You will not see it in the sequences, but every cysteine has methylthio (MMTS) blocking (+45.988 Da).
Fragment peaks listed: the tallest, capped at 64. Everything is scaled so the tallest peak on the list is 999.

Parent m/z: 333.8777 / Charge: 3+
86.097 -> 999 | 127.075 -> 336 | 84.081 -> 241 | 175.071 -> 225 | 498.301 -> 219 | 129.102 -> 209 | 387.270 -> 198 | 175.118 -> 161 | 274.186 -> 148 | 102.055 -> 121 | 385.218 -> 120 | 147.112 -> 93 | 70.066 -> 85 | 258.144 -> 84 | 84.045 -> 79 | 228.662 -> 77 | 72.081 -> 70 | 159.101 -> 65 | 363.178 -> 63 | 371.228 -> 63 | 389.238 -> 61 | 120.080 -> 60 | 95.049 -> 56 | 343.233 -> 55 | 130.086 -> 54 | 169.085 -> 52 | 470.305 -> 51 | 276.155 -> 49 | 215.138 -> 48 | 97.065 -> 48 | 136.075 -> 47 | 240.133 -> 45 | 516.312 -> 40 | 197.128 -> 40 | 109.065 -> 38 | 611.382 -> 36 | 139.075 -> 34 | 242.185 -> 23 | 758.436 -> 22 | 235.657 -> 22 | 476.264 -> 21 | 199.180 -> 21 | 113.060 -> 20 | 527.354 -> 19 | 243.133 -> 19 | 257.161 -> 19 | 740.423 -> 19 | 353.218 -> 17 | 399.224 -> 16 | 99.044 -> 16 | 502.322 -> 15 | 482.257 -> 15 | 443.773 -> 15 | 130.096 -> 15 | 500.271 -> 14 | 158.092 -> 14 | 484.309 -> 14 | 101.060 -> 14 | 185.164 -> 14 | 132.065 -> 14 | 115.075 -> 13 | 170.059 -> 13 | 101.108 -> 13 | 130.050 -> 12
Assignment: LKEIELVR
Reliability: near certain, 99%
Modified residues: none; Calculated mass: 998.6124 Da; Precursor mass error: -1.2 ppm; Backbone bonds with an ion: 7 of 7; Source protein: Protein MLP1 (MLP1, Q02455); Species: Saccharomyces cerevisiae; Stretches of unproven order: none
Peak annotations:
mz,ion
175.12,y1 +R
274.19,y2 +V
387.27,y3 +L
516.31,y4 +E
758.44,y6 +EI
443.77,y7^2 +K
242.19,b2 +LK
371.23,b3 +E
484.31,b4 +I
158.09,y1-17
257.16,y2-17
498.30,y4-18
611.38,y5-18
740.42,y6-18
353.22,b3-18
343.23,a3
215.14,EI-28 internal
240.13,KE-18 internal
243.13,EI internal
258.14,KE internal
500.27,KEIE internal
72.08,imm V
84.05,imm E-18
84.08,imm K-17
86.10,imm L/I
101.11,imm K
102.06,imm E

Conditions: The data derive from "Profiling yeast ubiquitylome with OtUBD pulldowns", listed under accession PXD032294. Species: Saccharomyces cerevisiae. The sample: material: whole cell lysate, affinity pulldown eluate; medium: YPD; time: mid-exponential phase. Protease: trypsin. Instrument for these spectra: Q Exactive.